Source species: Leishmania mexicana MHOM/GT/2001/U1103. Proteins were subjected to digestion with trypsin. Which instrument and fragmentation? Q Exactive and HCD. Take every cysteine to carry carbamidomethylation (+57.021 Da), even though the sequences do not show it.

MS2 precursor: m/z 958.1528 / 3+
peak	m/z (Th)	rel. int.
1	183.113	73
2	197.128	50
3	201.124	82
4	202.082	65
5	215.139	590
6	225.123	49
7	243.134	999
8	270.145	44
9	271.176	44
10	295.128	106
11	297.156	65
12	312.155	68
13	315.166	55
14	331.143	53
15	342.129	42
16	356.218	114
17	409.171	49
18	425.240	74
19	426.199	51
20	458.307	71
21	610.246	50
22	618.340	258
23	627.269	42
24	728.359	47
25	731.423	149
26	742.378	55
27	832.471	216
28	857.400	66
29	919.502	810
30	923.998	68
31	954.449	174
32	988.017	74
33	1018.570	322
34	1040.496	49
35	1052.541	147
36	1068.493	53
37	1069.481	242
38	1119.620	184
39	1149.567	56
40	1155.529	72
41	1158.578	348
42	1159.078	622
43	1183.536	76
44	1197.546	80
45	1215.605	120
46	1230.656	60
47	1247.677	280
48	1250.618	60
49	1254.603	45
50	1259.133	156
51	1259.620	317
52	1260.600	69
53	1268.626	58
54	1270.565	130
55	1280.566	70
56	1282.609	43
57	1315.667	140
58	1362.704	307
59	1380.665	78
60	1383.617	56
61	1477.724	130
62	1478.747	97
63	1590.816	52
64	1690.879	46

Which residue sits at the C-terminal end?
R = arginine.

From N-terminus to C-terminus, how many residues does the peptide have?
Peptide length = 25 residues.

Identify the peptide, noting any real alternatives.
IELSNPDEERVIDDQTVSTICAVLR
Confidence: 0.99

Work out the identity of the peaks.
458.307 = y4+, 618.340 = y5+, 731.423 = y6+, 832.471 = y7+, 919.502 = y8+, 1018.570 = y9+, 1119.620 = y10+, 1247.677 = y11+, 1362.704 = y12+, 1477.724 = y13+, 1590.816 = y14+, 988.017 = y17++, 1052.541 = y18++, 1158.578 = y20++, 1215.605 = y21++, 1315.667 = y23++, 243.134 = b2+, 356.218 = b3+, 271.176 = y2-NH3+, 1230.656 = y11-NH3+, 1149.567 = y20-H2O++, 225.123 = b2-H2O+, 425.240 = b4-H2O+, 215.139 = a2+, 183.113 = LS-H2O internal, 201.124 = LS internal, 202.082 = SN internal, 297.156 = LSN-H2O internal, 315.166 = LSN internal, 331.143 = CAV internal, 342.129 = PDE internal, 627.269 = PDEER internal, 1159.078 = y20++ isotope

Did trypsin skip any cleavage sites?
Uncut after R10; total 1.

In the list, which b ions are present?
b2 and b3.

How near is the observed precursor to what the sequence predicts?
+2.8 ppm, based on a calculated m/z of 958.1501.